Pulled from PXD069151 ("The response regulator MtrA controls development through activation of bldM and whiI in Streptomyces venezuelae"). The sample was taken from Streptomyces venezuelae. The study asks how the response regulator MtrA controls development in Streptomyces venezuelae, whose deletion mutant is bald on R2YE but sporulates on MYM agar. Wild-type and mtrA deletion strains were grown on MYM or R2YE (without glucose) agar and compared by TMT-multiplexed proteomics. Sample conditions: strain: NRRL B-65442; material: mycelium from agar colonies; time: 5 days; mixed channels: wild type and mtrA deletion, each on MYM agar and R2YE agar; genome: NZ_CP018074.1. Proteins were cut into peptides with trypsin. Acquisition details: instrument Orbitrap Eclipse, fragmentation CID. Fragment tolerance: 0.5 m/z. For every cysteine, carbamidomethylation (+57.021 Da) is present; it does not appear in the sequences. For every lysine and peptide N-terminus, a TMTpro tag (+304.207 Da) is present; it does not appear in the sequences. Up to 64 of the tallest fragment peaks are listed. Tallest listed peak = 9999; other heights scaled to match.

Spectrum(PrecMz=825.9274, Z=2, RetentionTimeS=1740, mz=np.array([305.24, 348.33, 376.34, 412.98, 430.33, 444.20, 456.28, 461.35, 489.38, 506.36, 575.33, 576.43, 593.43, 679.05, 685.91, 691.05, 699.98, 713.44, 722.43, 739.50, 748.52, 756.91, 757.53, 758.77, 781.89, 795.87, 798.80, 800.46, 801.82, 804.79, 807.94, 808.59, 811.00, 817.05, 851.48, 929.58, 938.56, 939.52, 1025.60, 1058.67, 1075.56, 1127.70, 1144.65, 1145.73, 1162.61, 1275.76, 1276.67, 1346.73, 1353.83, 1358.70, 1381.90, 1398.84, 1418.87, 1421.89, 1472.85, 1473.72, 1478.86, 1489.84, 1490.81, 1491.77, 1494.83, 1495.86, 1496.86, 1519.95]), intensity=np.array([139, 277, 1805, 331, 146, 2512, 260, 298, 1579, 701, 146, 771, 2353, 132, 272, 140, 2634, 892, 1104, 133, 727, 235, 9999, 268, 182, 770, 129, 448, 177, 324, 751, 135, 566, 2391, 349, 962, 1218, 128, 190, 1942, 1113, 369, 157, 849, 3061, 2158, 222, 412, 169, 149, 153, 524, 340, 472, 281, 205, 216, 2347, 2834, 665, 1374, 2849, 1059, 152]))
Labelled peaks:
- a1, 348.33
- b1, 376.34
- a2, 461.35
- b2, 489.38
- y4, 506.36
- b3, 576.43
- y5, 593.43
- b10++, 699.98
- b4, 713.44
- y6, 722.43
- b11++, 748.52
- b5, 800.46
- prec-H2O++, 817.05
- y7, 851.48
- b6, 929.58
- y8, 938.56
- y8 isotope, 939.52
- b7, 1058.67
- y9, 1075.56
- b8-H2O, 1127.70
- b8, 1145.73
- y10, 1162.61
- y11, 1275.76
- y11 isotope, 1276.67
- b10, 1398.84
- b11-NH3, 1478.86
- b11, 1495.86
- b11 isotope, 1496.86
Peptide: AISHSEESPRPH
Assignment confidence: 0.99
Monoisotopic mass: 1649.8446 Da | Backbone bonds with an ion: 10 of 11 | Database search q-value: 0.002 | Precursor neutral mass: 1649.840 Da